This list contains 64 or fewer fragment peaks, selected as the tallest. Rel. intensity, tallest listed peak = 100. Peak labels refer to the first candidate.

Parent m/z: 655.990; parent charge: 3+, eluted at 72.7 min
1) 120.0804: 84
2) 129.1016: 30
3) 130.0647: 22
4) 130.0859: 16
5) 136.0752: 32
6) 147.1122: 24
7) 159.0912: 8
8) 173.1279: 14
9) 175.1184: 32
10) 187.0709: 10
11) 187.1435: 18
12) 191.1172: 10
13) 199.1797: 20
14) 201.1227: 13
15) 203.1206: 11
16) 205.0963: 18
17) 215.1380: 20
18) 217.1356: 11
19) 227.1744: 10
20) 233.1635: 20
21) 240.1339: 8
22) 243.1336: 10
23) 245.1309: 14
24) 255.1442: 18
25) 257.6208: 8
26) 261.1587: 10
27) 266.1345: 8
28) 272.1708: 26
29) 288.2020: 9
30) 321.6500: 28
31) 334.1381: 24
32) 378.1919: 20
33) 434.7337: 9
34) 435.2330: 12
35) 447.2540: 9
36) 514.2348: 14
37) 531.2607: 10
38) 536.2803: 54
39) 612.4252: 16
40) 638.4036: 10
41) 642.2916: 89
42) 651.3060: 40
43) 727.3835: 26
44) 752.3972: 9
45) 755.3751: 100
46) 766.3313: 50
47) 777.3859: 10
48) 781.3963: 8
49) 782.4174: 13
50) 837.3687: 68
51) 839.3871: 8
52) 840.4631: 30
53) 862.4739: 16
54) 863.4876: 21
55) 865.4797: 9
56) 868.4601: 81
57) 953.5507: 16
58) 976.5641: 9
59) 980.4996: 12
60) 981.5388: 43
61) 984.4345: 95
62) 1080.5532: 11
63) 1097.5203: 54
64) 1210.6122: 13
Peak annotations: 175.1184 y1 | 272.1708 y2 | 435.2330 y3 | 536.2803 y4 | 651.3060 y5 | 766.3313 y6 | 837.3687 y7 | 984.4345 y8 | 1097.5203 y9 | 1210.6122 y10 | 514.2348 b4 | 257.6208 b4^2+ | 642.2916 b5 | 321.6500 b5^2+ | 755.3751 b6 | 378.1919 b6^2+ | 868.4601 b7 | 434.7337 b7^2+ | 981.5388 b8 | 255.1442 y2-NH3 | 727.3835 a6 | 840.4631 a7 | 953.5507 a8 | 187.0709 int(AD) | 199.1797 int(LI-CO) | 227.1744 int(LI) | 233.1635 int(IF-CO) | 261.1587 int(IF) | 334.1381 int(FAD) | 120.0804 imm. F | 136.0752 imm. Y
Likeliest peptide: RNENQLIIFADDTYPR as its M+1 isotope - highly likely
PTMs: none; Chemical formula: C86H133N25O28; Bonds covered: 12 of 15; Protein match: Splicing factor 3B subunit 3 (SF3B3, Q15393); Location: 1016-1031

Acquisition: organism=Homo sapiens. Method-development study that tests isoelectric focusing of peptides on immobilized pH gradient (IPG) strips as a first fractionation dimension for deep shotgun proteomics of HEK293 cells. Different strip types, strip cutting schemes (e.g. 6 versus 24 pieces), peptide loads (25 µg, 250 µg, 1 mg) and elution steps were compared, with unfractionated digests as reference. Sample conditions: run type: fraction series; strain: HEK293; material: cells; dose: 1 mg peptide; fraction: 02. The protein sample was treated with trypsin for digestion. Ion dissociation was performed by HCD.